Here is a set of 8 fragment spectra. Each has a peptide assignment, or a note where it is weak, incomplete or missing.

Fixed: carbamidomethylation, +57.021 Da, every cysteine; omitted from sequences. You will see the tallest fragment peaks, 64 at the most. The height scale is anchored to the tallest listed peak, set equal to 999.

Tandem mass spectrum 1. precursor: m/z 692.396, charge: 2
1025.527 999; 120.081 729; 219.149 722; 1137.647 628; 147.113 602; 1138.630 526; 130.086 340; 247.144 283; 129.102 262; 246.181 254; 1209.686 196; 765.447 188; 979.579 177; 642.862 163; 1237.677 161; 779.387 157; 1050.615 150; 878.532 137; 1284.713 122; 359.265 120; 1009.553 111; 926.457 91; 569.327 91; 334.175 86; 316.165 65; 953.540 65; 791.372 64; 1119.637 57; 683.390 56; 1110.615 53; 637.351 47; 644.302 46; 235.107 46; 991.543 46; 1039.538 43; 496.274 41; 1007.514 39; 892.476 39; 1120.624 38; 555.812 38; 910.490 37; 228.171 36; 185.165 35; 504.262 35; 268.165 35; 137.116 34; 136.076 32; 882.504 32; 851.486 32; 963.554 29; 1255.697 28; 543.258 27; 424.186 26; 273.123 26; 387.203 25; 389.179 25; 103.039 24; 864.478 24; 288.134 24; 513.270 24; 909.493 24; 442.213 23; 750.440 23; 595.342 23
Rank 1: VFSATLGLVDIVK plus a sodium ion in place of a proton (+21.982 Da), site not determined (90%)
Interpreted peaks: 120.081: Imm-F | 129.102: y1-H2O | 130.086: y1-NH3 | 147.113: y1 | 219.149: a2 | 228.171: y2-H2O | 235.107: internal-FS | 246.181: y2 | 247.144: b2 | 316.165: b3-H2O | 334.175: b3 | 359.265: y3 | 387.203: b4-H2O | 496.274: y4 | 569.327: y11++ | 595.342: y5 | 642.862: y12++ | 683.390: precursor-H2O++ | 765.447: y7 | 878.532: y8 | 979.579: y9 | 1007.514: b10-H2O | 1025.527: b10 | 1050.615: y10 | 1119.637: y11-H2O | 1120.624: y11-NH3 | 1137.647: y11 | 1209.686: a12 | 1237.677: b12 | 1284.713: y12

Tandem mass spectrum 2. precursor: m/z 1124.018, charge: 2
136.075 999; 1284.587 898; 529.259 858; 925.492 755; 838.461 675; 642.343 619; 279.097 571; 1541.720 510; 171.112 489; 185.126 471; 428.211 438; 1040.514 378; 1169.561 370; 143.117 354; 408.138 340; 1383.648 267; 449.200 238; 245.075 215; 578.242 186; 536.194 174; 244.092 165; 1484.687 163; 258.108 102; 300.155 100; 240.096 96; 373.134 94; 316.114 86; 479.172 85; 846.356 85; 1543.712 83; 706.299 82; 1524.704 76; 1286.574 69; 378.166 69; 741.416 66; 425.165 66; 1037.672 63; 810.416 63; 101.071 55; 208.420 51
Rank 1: AVYDEQGTVDEDSPVLTQDR(+10) (99%)
Interpreted peaks: 101.071: Imm-Q | 136.075: Imm-Y | 143.117: a2 | 171.112: b2 | 185.126: y1 | 240.096: internal-EQ-H2O | 244.092: internal-QD | 245.075: internal-DE | 258.108: internal-EQ | 279.097: internal-YD | 300.155: y2 | 373.134: internal-DEQ | 378.166: internal-VYD | 408.138: internal-YDE | 428.211: y3 | 449.200: b4 | 529.259: y4 | 536.194: internal-YDEQ | 578.242: b5 | 642.343: y5 | 706.299: b6 | 741.416: y6 | 838.461: y7 | 846.356: b8-H2O | 925.492: y8 | 1040.514: y9 | 1169.561: y10 | 1284.587: y11 | 1383.648: y12 | 1484.687: y13 | 1524.704: y14-NH3 | 1541.720: y14

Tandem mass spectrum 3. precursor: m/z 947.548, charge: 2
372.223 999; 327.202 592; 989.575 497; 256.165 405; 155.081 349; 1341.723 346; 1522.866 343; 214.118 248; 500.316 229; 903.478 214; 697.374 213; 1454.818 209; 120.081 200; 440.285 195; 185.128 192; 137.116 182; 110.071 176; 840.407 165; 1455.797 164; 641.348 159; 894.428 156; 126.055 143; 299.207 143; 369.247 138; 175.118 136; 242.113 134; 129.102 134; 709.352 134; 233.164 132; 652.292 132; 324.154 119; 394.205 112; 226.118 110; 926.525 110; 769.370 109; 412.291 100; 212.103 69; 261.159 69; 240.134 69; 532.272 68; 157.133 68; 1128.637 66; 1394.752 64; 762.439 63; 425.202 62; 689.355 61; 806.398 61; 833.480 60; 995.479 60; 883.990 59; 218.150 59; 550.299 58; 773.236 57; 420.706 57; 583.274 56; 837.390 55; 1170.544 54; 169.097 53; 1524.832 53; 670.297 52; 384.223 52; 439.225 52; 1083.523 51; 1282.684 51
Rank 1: LAAAILGGVDQIHIKPGAK plus a sodium ion in place of a proton (+21.982 Da), site not determined (90%)
Interpreted peaks: 110.071: Imm-H | 129.102: y1-H2O | 155.081: internal-PG | 157.133: a2 | 185.128: b2 | 214.118: internal-AAA | 218.150: y2 | 226.118: internal-PGA | 256.165: b3 | 299.207: a4 | 327.202: b4 | 369.247: internal-AAIL | 372.223: y4 | 412.291: a5 | 440.285: b5 | 500.316: y5 | 641.348: b13++ | 1341.723: y13 | 1522.866: b15

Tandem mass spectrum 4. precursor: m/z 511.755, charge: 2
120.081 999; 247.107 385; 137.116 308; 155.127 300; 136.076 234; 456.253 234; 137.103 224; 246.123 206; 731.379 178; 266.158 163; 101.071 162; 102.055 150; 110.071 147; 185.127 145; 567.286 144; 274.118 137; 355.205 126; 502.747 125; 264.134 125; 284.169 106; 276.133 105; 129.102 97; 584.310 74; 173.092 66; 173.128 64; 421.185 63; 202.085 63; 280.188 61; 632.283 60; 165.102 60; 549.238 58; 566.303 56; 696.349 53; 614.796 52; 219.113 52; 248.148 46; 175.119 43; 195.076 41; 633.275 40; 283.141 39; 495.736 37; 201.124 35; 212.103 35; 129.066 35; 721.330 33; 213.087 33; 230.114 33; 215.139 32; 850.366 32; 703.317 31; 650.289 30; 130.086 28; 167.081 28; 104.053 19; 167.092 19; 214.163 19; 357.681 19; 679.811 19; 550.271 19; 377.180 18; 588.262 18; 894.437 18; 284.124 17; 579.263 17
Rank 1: QYFQTAEK(+8) (99%)
Interpreted peaks: 101.071: a1 | 102.055: Imm-E | 120.081: Imm-F | 136.076: Imm-Y | 137.116: y1-H2O | 155.127: y1 | 173.092: internal-TA | 212.103: internal-QT-H2O | 230.114: internal-QT | 264.134: a2 | 266.158: y2-H2O | 274.118: b2-H2O | 276.133: internal-FQ | 284.169: y2 | 355.205: y3 | 357.681: y6-NH3++ | 377.180: internal-FQT | 421.185: b3-H2O | 456.253: y4 | 502.747: precursor-H2O++ | 566.303: y5-H2O | 567.286: y5-NH3 | 584.310: y5 | 650.289: b5-H2O | 721.330: b6-H2O | 731.379: y6 | 850.366: b7-H2O | 894.437: y7

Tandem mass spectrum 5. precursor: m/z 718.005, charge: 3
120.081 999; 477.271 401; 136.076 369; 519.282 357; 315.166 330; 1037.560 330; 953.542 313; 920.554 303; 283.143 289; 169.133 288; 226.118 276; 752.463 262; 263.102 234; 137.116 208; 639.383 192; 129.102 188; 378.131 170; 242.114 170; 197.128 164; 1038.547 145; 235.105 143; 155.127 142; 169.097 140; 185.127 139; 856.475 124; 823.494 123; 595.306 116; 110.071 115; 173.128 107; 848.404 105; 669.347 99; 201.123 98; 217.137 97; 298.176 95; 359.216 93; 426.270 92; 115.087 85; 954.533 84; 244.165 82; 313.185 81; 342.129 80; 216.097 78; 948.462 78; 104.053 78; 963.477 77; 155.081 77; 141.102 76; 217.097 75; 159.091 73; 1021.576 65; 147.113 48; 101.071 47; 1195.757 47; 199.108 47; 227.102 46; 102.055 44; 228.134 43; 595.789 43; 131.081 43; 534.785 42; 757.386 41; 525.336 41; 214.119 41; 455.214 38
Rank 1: YFSSENMDGSNPALNVLQR(+10) (90%)
Interpreted peaks: 101.071: Imm-Q | 102.055: Imm-E | 104.053: Imm-M | 120.081: Imm-F | 136.076: Imm-Y | 185.127: y1 | 283.143: a2 | 313.185: y2 | 426.270: y3 | 525.336: y4 | 639.383: y5 | 752.463: y6 | 823.494: y7 | 920.554: y8

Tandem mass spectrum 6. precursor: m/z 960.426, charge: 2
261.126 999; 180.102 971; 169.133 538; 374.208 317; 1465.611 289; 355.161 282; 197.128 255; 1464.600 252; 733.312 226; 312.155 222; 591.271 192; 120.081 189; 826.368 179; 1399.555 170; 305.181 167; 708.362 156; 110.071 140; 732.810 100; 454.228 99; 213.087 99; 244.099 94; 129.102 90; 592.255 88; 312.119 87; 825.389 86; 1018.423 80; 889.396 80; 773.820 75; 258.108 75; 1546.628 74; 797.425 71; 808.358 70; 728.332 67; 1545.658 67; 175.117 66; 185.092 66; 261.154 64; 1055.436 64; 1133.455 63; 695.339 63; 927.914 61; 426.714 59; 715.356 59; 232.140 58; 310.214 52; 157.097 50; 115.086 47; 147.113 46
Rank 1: IM(ox)LFTNEDN(deam)PHGNDSAK (35%); IM(ox)LFTNEDNPHGN(deam)DSAK (30%); another sequence or form (35%)
Interpreted peaks under the best match: 110.071: Imm-H | 120.081: Imm-F | 129.102: y1-H2O | 147.113: y1 | 197.128: b2-CH4SO | 261.126: b2 | 305.181: y3 | 374.208: b3 | 591.271: y6 | 728.332: y7 | 773.820: y14++ | 808.358: y8-NH3 | 825.389: y8 | 1055.436: y10 | 1399.555: y13 | 1546.628: y14

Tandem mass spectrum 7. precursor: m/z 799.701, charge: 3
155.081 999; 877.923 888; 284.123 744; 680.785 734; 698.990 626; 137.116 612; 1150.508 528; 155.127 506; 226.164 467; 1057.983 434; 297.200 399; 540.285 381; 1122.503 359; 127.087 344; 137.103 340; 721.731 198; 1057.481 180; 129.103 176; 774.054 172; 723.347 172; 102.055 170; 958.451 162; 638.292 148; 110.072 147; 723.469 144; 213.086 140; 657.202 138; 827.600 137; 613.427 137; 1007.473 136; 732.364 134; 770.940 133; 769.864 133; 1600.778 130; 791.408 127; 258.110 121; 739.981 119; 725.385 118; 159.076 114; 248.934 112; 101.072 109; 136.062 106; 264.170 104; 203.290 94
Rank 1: PGETEEPR(+10)PPEQQDQEGGEAAK(+8) (90%)
Interpreted peaks: 101.072: Imm-Q | 102.055: Imm-E | 127.087: a2 | 137.116: y1-H2O | 155.081: b2 | 155.127: y1 | 226.164: y2 | 258.110: internal-EQ | 264.170: internal-PR(+10) | 284.123: b3 | 297.200: y3 | 540.285: y6 | 877.923: y16++ | 1057.481: y19++ | 1057.983: y19++ iso1

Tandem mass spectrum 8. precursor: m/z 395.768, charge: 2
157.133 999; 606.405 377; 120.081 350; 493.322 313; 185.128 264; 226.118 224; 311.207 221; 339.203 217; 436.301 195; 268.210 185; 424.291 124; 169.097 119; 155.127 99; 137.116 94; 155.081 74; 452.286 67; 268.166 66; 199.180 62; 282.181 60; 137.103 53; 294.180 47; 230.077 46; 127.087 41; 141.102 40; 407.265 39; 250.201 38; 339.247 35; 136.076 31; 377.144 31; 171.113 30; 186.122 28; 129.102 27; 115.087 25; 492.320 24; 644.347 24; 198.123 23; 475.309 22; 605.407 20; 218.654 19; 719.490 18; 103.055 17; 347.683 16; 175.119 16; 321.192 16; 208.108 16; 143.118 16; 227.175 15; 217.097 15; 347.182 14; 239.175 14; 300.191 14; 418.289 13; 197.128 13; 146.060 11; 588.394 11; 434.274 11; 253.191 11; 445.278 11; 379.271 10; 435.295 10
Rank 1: ALLGPALK(+8) (99%)
Interpreted peaks: 127.087: internal-GP-CO | 137.116: y1-H2O | 141.102: internal-PA-CO | 143.118: internal-LG-CO | 155.081: internal-GP | 155.127: y1 | 157.133: a2 | 169.097: internal-PA | 171.113: internal-LG | 185.128: b2 | 199.180: internal-LL-CO | 218.654: y4++ | 226.118: internal-GPA | 227.175: internal-LL | 250.201: y2-H2O | 268.166: internal-LGP | 268.210: y2 | 282.181: internal-PAL | 339.203: internal-LGPA | 339.247: y3 | 418.289: y4-H2O | 424.291: a5 | 434.274: b5-H2O | 436.301: y4 | 452.286: b5 | 493.322: y5 | 606.405: y6 | 719.490: y7

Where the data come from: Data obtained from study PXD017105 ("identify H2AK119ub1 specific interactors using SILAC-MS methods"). The specimen is from Homo sapiens. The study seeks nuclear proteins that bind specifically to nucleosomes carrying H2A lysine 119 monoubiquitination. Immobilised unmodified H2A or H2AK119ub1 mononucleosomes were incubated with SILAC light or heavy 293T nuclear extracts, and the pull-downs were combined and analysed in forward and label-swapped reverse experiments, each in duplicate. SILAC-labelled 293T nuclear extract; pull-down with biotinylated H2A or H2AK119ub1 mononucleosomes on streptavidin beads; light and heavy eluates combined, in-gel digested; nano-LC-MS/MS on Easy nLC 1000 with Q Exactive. Sample conditions: strain: HEK293T; material: nuclear extract pull-down; extract: mononucleosome pull-down, in-gel digest; bait: H2AK119ub1 mononucleosome and unmodified H2A mononucleosome mixed. The enzyme used for digestion was trypsin. Precursors were fragmented using HCD; instrument: Q Exactive.